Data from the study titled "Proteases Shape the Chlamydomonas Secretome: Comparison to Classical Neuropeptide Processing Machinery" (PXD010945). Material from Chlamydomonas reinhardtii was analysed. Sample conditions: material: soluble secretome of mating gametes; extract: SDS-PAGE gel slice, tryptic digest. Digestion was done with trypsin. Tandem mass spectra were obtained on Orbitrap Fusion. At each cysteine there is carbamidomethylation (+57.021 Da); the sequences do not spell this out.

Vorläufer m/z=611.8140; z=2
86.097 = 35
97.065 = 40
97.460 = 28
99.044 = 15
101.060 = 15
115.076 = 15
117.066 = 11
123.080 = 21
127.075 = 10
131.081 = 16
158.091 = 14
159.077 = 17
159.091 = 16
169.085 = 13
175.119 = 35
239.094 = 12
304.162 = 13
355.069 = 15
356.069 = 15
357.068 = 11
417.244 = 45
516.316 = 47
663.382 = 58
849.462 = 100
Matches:
  GTSQWFVLER: high
Chemical formula: C56H83N15O16; Cleavages seen: 7 of 9; Source protein: Uncharacterized protein (CHLRE_09g406600v5, A8J7S1); Location: 284-293; Organism: Chlamydomonas reinhardtii; Neutral mass: 1221.613 Da; Stretches of unproven order: G1-T2, S3-Q4
Assignments: 175.119 y1 +R; 304.162 y2 +E; 417.244 y3 +L; 516.316 y4 +V; 663.382 y5 +F; 849.462 y6 +W; 159.077 b2 +GT; 158.091 y1-NH3; 131.081 a2; 86.097 immonium L/I; 159.091 immonium W